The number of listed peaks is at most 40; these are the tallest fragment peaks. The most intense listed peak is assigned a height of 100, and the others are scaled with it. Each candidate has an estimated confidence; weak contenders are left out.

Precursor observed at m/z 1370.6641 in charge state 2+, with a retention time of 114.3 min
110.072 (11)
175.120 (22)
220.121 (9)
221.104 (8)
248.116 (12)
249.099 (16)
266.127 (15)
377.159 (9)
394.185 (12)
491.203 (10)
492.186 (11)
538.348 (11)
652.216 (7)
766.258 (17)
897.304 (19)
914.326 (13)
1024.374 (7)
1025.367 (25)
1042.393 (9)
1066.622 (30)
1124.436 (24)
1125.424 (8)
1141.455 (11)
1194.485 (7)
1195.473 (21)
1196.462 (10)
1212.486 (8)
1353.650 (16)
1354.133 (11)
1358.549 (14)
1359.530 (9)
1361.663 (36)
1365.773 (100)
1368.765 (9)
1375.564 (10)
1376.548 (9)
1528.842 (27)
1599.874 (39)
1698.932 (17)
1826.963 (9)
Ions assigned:
  175.120 y1+ +R
  538.348 y4+ +HLL
  1066.622 y9+
  1365.773 y12+ +PTT
  1528.842 y13+ +Y
  1599.874 y14+ +A
  1698.932 y15+ +V
  266.127 b2+ +QH
  394.185 b3+ +Q
  914.326 b7+
  1042.393 b8+ +Q
  1141.455 b9+ +V
  1212.486 b10+ +A
  1375.564 b11+ +Y
  248.116 b2-H2O+
  249.099 b2-NH3+
  377.159 b3-NH3+
  491.203 b4-H2O+
  492.186 b4-NH3+
  652.216 b5-NH3+
  766.258 b6-NH3+
  897.304 b7-NH3+
  1024.374 b8-H2O+
  1025.367 b8-NH3+
  1124.436 b9-NH3+
  1194.485 b10-H2O+
  1195.473 b10-NH3+
  1358.549 b11-NH3+
  1361.663 parent-H2O++
  110.072 Imm-H
Possible peptides:
1. QHQDC(cam)NMQVAYPTTPANVFHLLR | 90%
PTMs: carbamidomethylation on C5 | Elemental formula: C119H182N36O35S2 | Theoretical neutral mass: 2739.3010 Da | Precursor mass error: +4.6 ppm | Explained intensity: 85% | Cleavages seen: 10 of 22 | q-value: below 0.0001 | From protein: 2-oxoglutarate dehydrogenase, mitochondrial (KGD1, A0A1D8PJ26) | Location: 799-821 | Species: Candida albicans

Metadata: Derived from Candida albicans. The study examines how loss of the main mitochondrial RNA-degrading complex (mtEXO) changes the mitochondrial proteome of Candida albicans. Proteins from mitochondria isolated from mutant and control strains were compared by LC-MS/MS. Sample conditions: material: isolated mitochondria; extract: FASP trypsin digest. Proteolysis was carried out with trypsin. Spectra were acquired by HCD fragmentation; the instrument was LTQ Orbitrap Elite.